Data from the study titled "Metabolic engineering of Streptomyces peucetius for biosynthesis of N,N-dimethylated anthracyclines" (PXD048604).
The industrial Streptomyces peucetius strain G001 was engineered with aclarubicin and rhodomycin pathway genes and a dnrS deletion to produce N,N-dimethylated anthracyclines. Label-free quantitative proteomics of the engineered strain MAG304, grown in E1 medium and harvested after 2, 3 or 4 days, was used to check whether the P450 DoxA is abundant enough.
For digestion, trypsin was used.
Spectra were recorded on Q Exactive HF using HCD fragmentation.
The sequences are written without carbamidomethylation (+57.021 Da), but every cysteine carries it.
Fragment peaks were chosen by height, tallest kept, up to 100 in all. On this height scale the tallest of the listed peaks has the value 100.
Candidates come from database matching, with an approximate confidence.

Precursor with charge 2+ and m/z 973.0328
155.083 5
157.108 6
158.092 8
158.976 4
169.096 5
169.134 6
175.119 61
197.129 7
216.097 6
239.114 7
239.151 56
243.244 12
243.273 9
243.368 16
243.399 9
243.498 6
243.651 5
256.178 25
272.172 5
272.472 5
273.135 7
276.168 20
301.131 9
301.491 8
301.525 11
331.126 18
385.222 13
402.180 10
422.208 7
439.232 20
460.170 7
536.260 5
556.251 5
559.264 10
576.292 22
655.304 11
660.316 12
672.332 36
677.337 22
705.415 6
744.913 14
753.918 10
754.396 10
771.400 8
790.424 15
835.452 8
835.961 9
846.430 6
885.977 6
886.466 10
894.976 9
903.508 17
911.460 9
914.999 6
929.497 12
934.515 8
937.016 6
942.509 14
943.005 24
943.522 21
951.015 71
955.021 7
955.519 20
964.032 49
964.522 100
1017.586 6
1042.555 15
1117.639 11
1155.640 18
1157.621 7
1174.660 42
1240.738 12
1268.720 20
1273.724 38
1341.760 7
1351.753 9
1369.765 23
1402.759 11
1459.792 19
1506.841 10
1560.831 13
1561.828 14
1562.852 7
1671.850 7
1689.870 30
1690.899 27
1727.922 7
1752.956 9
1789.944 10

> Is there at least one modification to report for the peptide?
No reportable modification.

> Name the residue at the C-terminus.
Arginine, i.e. R.

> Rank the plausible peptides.
  VRETGEVGTLLITHYTR | very strong, 99%

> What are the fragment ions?
157.108 y1-H2O, 158.092 y1-NH3, 175.119 y1, 239.114 internal-TH, 239.151 b2-NH3, 256.178 b2, 273.135 internal-HY-CO, 276.168 y2, 301.131 internal-HY, 385.222 b3, 402.180 internal-THY, 422.208 y3-NH3, 439.232 y3, 559.264 y4-NH3, 576.292 y4, 655.304 b6-NH3, 660.316 y5-NH3, 672.332 b6, 677.337 y5, 744.913 b14-H2O^2, 753.918 b14^2, 771.400 b7, 790.424 y6, 835.452 b15^2, 835.961 b15^2 13C, 885.977 b16^2, 903.508 y7, 911.460 b9-H2O, 964.032 precursor-H2O^2, 964.522 precursor-NH3^2, 1042.555 b10, 1117.639 y9, 1155.640 b11, 1157.621 y10-NH3, 1174.660 y10, 1268.720 b12, 1273.724 y11, 1351.753 b13-H2O, 1369.765 b13, 1402.759 y12, 1459.792 y13, 1506.841 b14, 1560.831 y14, 1561.828 y14 13C, 1689.870 y15

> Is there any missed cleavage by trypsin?
1 missed, following R2.

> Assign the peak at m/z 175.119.
Ion y1 is the peak at m/z 175.119: the last residue (R), charge 1+.

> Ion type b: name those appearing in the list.
b2, b3, b6, b7, b10, b11, b12, b13, b14, b15 and b16.

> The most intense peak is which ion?
m/z 964.522 = precursor-NH3^2; the whole peptide after loss of ammonia.